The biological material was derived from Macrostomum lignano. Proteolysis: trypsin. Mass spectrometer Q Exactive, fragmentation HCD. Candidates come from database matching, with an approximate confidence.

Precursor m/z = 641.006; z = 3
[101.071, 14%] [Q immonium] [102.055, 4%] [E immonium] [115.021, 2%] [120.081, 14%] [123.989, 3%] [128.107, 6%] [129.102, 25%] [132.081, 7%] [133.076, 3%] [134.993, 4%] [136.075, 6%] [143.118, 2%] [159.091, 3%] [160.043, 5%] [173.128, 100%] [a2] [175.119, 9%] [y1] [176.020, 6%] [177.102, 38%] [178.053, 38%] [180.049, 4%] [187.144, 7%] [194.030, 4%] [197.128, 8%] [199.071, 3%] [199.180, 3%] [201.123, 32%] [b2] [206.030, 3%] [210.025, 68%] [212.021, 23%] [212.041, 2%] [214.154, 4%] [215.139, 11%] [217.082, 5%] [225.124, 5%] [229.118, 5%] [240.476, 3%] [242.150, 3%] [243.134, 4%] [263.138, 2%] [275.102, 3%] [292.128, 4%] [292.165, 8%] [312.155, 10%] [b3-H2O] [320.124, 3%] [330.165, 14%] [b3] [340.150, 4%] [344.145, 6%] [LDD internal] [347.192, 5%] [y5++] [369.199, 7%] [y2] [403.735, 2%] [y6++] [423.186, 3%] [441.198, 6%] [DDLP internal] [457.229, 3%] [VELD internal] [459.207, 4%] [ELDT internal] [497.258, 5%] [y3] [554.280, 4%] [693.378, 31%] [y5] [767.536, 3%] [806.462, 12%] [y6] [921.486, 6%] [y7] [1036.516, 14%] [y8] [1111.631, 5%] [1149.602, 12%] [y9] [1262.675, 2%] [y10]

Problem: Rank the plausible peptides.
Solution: {"TVELDTLLDDLPVQH(cam)R": "90%"}

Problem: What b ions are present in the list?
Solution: b2 and b3.

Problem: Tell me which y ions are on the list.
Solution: y1, y2, y3, y5, y6, y7, y8, y9 and y10.

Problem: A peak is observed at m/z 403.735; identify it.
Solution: m/z 403.735 is identified as y6++, representing the last 6 residues (LPVQHR), charge 2+.